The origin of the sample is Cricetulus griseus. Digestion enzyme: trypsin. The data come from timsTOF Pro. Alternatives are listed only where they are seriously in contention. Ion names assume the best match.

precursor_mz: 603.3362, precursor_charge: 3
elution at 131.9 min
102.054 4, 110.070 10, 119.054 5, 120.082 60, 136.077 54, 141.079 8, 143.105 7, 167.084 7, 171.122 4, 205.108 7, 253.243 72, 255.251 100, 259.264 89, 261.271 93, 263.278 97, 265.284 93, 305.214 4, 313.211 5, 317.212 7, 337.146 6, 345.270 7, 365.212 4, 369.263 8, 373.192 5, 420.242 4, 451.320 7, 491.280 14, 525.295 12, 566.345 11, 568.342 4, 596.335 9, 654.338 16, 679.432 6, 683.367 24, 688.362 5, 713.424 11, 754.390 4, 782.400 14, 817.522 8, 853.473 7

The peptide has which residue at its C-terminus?
K = lysine.

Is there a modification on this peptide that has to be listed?
Yes. The peptide carries the following: a TMTpro tag on the N-terminus and a TMTpro tag on K11.

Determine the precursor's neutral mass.
In daltons, 1806.987, from (m/z − 1.00728) × 3.

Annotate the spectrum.
y1 (451.320), y2 (566.345), y3 (679.432), b2 (525.295), b3 (596.335), b4 (683.367), b6 (853.473), a3 (568.342), imm E (102.054), imm F (120.082), imm Y (136.077), whole tag (305.214)

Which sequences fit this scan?
[TMTpro]-YGASIGEFLDK[TMTpro] - 0.90

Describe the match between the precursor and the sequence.
We calculate m/z 603.3410, so the error is -8.0 ppm.

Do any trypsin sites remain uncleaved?
Missed cleavages: none.

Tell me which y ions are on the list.
y1, y2 and y3.

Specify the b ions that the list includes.
b2, b3, b4 and b6.